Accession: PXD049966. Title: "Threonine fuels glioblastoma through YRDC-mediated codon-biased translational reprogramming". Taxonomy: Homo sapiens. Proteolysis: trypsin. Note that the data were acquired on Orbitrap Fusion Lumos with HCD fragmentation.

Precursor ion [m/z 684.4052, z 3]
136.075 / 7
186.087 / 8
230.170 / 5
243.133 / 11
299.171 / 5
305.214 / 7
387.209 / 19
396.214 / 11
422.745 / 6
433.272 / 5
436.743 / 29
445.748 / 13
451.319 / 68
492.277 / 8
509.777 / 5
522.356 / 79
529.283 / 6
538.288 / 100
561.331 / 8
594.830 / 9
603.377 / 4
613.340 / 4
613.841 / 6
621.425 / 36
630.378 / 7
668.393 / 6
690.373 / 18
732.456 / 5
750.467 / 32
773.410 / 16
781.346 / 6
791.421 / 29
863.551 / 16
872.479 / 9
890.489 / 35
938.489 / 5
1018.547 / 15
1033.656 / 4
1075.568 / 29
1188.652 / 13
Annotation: [(451.32, "y1 +K(tmtpro)"), (522.36, "y2 +A"), (621.43, "y3 +V"), (750.47, "y4 +E"), (863.55, "y5 +L"), (1033.66, "y7 +GL"), (433.27, "b1 +(tmtpro)-Q"), (561.33, "b3 +GA"), (690.37, "b4 +E"), (791.42, "b5 +T"), (890.49, "b6 +V"), (1018.55, "b7 +Q"), (1075.57, "b8 +G"), (1188.65, "b9 +L"), (732.46, "y4-H2O"), (773.41, "b5-H2O"), (872.48, "b6-H2O"), (186.09, "internal-QG"), (243.13, "internal-LE"), (299.17, "internal-QGL"), (305.21, "tag ion")]
Proposed peptide: (tmtpro)-QGAETVQGLLEVAK(tmtpro)
Est. probability: 0.99
Other possibilities: none found
Modifications: a TMTpro tag on the N-terminus and a TMTpro tag on K14; Share of listed intensity explained: 64%; Cleavages seen: 12 of 13; Protein match: Nucleoside diphosphate phosphatase ENTPD5 (ENTPD5, O75356); Protein positions: 99-112; Species: Homo sapiens; Order not fixed by the main ion series: G2-A3